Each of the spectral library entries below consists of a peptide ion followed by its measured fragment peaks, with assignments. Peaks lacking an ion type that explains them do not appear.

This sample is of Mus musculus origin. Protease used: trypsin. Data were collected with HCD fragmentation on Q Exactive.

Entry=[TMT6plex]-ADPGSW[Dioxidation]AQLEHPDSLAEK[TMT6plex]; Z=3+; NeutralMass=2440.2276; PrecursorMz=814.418
101.07 = 263 [immonium Q]
110.07 = 6396 [immonium H]
185.09 = 275 [int(DP-28)]
200.10 = 357 [int(AQ)]
213.09 = 800 [int(DP)]
230.17 = 5723 [cleaved tag]
235.12 = 816 [int(HP)]
249.10 = 611 [int(EH-18)]
267.11 = 448 [int(EH)]
273.21 = 763 [a_1]
282.11 = 331 [int(PDS-18)]
300.12 = 703 [int(PDS)]
301.21 = 1205 [b_1]
376.28 = 3945 [y_1]
416.23 = 10000 [b_2]
460.18 = 319 [int(PGSW[Dioxidation])]
487.31 = 315 [y_2-18]
505.32 = 1803 [y_2]
554.30 = 630 [y_8-18^2]
570.31 = 956 [b_4]
576.36 = 2683 [y_3]
639.33 = 325 [b_5-18]
657.34 = 767 [b_5]
659.28 = 486 [int(PGSW[Dioxidation]AQ)]
689.44 = 652 [y_4]
727.35 = 398 [b_11^2]
776.47 = 2737 [y_5]
874.48 = 255 [y_6-17]
875.41 = 1461 [b_6]
891.50 = 1044 [y_6]
918.45 = 285 [a_7]
946.45 = 1009 [b_7]
970.54 = 462 [y_7-18]
988.55 = 4846 [y_7]
1046.51 = 295 [a_8]
1074.51 = 1584 [b_8]
1125.61 = 258 [y_8]
1187.59 = 570 [b_9]
1316.63 = 1190 [b_10]
END
Certainty: probable, 90%

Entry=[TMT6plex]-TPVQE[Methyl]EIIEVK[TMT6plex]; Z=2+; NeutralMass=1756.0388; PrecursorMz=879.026
101.07 = 529 [immonium Q]
169.13 = 1273 [int(PV-28)]
197.13 = 820 [int(PV)]
230.17 = 10000 [cleaved tag]
255.10 = 420 [int(E[Methyl]E-18)]
272.12 = 304 [int(QE[Methyl])]
273.11 = 334 [int(E[Methyl]E)]
303.22 = 3276 [a_1]
325.19 = 1536 [int(PVQ)]
331.22 = 5112 [b_1]
376.28 = 4382 [y_1]
401.17 = 491 [int(QE[Methyl]E)]
468.25 = 397 [int(PVQE[Methyl])]
475.34 = 3096 [y_2]
499.34 = 687 [a_3]
527.34 = 982 [b_3]
586.38 = 537 [y_3-18]
597.29 = 1093 [int(PVQE[Methyl]E)]
604.39 = 2145 [y_3]
627.40 = 343 [a_4]
655.40 = 1342 [b_4]
710.37 = 605 [int(PVQE[Methyl]EI)]
717.47 = 2118 [y_4]
798.45 = 529 [b_5]
830.55 = 1152 [y_5]
899.50 = 319 [a_6]
927.50 = 1625 [b_6]
959.60 = 649 [y_6]
1040.58 = 773 [b_7]
1102.66 = 508 [y_7]
1153.67 = 309 [b_8]
1282.71 = 452 [b_9]
1426.83 = 807 [y_10]
END
Certainty: probable, 90%

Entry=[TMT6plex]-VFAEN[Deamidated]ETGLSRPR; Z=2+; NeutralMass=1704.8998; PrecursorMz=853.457
120.08 = 481 [immonium F]
175.12 = 883 [y_1]
230.17 = 10000 [cleaved tag]
255.14 = 619 [y_2-17]
272.17 = 1530 [y_2]
301.24 = 3582 [a_1]
329.24 = 5488 [b_1]
448.31 = 638 [a_2]
458.25 = 612 [y_8^2]
476.31 = 3357 [b_2]
515.30 = 332 [y_4]
519.35 = 478 [a_3]
547.34 = 2021 [b_3]
648.39 = 663 [a_4]
676.39 = 2472 [b_4]
766.40 = 440 [b_12^2]
786.46 = 341 [y_7]
791.41 = 4580 [b_5]
844.45 = 1019 [parent-18^2]
844.95 = 1582 [parent-17^2]
897.49 = 921 [y_8-18]
898.48 = 1265 [y_8-17]
915.50 = 2059 [y_8]
920.46 = 493 [b_6]
1012.51 = 410 [y_9-18]
1013.51 = 502 [y_9-18 isotope]
1030.53 = 481 [y_9]
1031.52 = 492 [y_9 isotope]
1078.52 = 281 [b_8]
END
Certainty: secure, 99%